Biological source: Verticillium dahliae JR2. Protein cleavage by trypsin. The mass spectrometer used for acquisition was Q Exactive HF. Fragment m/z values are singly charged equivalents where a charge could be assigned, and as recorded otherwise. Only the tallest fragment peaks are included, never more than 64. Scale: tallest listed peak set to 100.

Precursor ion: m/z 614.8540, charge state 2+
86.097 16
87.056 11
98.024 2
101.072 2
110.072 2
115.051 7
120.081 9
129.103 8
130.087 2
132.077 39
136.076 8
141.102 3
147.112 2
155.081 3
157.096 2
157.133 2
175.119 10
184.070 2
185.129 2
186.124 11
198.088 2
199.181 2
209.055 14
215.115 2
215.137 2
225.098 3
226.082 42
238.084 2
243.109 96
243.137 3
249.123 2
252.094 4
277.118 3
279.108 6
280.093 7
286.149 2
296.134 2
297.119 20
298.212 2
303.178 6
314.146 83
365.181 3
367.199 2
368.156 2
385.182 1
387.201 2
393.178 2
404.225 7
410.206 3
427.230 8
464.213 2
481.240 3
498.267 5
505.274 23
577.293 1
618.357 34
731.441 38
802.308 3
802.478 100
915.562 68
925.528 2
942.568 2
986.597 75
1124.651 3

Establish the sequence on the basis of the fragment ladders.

Precursor m/z 614.8540 at 2+ works out to 1227.693 Da neutral mass.

Series: y; read from: C-terminus; start: water plus a proton (19.018):
y1 175.119: +156.101 = R
y(n) 303.178: +128.059 = perhaps Q, or A + G (order unknown)
y(n) 404.225: +101.047 = T
y(n) 505.274: +101.049 = T
y(n) 618.357: +113.083 = L/I
y(n) 731.441: +113.084 = L/I
y(n) 802.478: +71.037 = A
y(n) 915.562: +113.084 = L/I
y(n) 986.597: +71.035 = A
Delta mass, final y ion to intact peptide (MH+): 242.10 = perhaps N + Q (order unknown)

Series: b; read from: N-terminus; start: a proton (1.007):
b2 243.109: +242.102 = perhaps N + Q (order unknown)
b3 314.146: +71.037 = A
b4 427.230: +113.084 = L/I
b5 498.267: +71.037 = A

That gives <242.102>ALALLTT<128.059>R; these steps do not settle the rest. Each L may be isoleucine.

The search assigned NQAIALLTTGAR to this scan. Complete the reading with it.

242.102 = NQ (calculated 242.102)
128.059 = GA (calculated 128.059)
Whole peptide: calculated 1227.694 Da, measured 1227.693.

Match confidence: 0.99
Matched peaks: imm(L/I) at 86.10; a1 at 87.06; imm(Q) at 101.07; int. AI-CO at 157.13; y1 at 175.12; int. AI at 185.13; a2 at 215.12; int. LT at 215.14; b2-H2O at 225.10; b2-NH3 at 226.08; b2 at 243.11; a3 at 286.15; b3-H2O at 296.13; b3-NH3 at 297.12; int. IAL at 298.21; y3 at 303.18; b3 at 314.15; y4-NH3 at 387.20; y4 at 404.23; b4-NH3 at 410.21; b4 at 427.23; b5-NH3 at 481.24; b5 at 498.27; y5 at 505.27; y6 at 618.36; y7 at 731.44; y8 at 802.48; y9 at 915.56; y10 at 986.60